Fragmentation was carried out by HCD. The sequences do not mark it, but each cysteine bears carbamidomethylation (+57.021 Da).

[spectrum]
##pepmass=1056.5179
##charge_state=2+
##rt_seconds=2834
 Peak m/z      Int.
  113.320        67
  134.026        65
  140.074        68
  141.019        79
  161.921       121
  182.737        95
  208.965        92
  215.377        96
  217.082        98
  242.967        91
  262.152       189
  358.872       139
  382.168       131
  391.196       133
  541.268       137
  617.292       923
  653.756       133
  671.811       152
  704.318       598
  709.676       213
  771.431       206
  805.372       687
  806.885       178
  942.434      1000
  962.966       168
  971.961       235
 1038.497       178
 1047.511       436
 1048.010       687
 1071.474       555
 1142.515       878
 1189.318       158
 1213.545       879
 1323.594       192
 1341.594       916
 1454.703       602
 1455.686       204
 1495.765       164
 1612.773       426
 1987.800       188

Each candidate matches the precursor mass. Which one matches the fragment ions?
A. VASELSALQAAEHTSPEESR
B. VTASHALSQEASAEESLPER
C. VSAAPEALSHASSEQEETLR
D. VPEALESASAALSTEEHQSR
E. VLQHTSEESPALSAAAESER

Select A (VASELSALQAAEHTSPEESR).

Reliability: very strong, 99%
Annotated peaks: y2+ 262.152 | y3+ 391.196 | y5+ 617.292 | y6+ 704.318 | y7+ 805.372 | y8+ 942.434 | y9+ 1071.474 | y10+ 1142.515 | y11+ 1213.545 | y12+ 1341.594 | y13+ 1454.703 | y15+ 1612.773 | y15++ 806.885 | b8+ 771.431 | b15+ 1495.765 | y12-H2O+ 1323.594 | y18-NH3++ 962.966 | parent-H2O++ 1047.511 | parent-NH3++ 1048.010 | int(SE) 217.082